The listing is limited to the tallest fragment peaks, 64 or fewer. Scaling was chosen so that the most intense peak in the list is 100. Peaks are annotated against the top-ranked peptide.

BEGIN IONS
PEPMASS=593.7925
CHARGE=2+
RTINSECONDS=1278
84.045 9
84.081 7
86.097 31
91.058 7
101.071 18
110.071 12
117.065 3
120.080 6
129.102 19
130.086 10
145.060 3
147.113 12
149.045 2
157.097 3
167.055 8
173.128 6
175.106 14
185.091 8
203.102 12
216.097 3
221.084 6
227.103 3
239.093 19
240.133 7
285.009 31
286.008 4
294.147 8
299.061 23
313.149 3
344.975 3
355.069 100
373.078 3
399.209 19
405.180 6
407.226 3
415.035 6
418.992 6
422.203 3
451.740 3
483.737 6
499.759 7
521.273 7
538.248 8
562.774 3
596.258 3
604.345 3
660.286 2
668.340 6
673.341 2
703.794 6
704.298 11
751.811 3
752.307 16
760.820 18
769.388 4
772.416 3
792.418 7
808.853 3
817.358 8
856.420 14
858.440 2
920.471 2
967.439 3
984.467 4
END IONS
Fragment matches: 147.113 is y1 +K, 294.147 is y2 +M[+15.9949], 422.203 is y3 +Q, 521.273 is y4 +V, 668.340 is y5 +F, 769.388 is y6 +T, 856.420 is y7 +S, 203.102 is b2 +TT, 129.102 is y1-H2O, 130.086 is y1-NH3, 405.180 is y3-NH3, 604.345 is y5-CH4SO, 792.418 is y7-CH4SO, 483.737 is y8-H2O++, 185.091 is b2-H2O, 313.149 is b3-H2O, 175.106 is a2, 84.045 is imm Q-NH3, 84.081 is imm K-NH3, 101.071 is imm Q, 120.080 is imm F
Matches:
1) TTQSTFVQM[+15.9949]K (very strong, 99%)
Modified residues: oxidation on M9
Calculated mass: 1185.5700 Da
Explained intensity: 30%
Cleavages seen: 8 of 9
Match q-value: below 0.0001
Organism: Nasonia vitripennis

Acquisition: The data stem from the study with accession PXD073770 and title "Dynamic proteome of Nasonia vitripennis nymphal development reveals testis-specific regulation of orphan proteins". This sample is of Nasonia vitripennis origin. The peptides come from proteins digested with trypsin. The peptides were measured on Q Exactive HF.